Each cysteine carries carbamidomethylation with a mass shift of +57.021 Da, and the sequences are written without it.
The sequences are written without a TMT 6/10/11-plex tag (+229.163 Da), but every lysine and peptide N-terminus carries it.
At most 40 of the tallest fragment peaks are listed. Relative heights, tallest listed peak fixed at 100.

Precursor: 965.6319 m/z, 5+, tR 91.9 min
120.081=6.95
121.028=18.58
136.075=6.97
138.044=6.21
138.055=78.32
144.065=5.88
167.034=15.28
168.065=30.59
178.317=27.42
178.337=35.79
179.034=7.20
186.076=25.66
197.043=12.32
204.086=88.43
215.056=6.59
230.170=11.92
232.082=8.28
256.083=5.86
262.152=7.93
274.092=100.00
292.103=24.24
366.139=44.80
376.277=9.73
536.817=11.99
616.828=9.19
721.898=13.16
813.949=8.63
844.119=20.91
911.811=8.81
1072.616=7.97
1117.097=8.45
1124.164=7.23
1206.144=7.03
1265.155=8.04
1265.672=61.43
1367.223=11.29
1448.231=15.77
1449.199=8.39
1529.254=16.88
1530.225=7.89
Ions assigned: 262.152 y2 +SR, 1072.616 b5, 536.817 b5^2+, 616.828 b6^2+ +C, 721.898 b8^2+ +PL, 813.949 b10^2+ +LA, 138.055 HexNAc fragment, 144.065 HexNAc fragment, 168.065 HexNAc-2H2O, 186.076 HexNAc-H2O, 204.086 HexNAc, 274.092 NeuAc-H2O, 292.103 NeuAc, 366.139 HexHexNAc, 844.119 Y1^3+, 911.811 Y2^3+, 1265.672 Y1^2+, 1367.223 Y2^2+, 1448.231 Y3^2+, 1529.254 Y4^2+, 230.170 cleaved tag
Proposed peptide: KLCPDCPLLAPLN[Glycan:HexNAc4Hex5NeuAc3]DSR with an M+1 precursor
P(correct): 90%
Mods: an N-glycan of composition HexNAc4Hex5NeuAc3 on N13; Matched intensity: 74%; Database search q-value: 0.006; Protein: Alpha-2-HS-glycoprotein (AHSG, P12763); Protein positions: 144-159; Taxon: Bos taurus

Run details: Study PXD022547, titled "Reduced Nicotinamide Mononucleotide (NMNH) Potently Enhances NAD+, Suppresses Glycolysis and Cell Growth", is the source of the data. The biological material was derived from Homo sapiens. The sample: material: cultured cells. Protease used: trypsin. The fragmentation method was HCD, and the measurements were made on Orbitrap Fusion Lumos.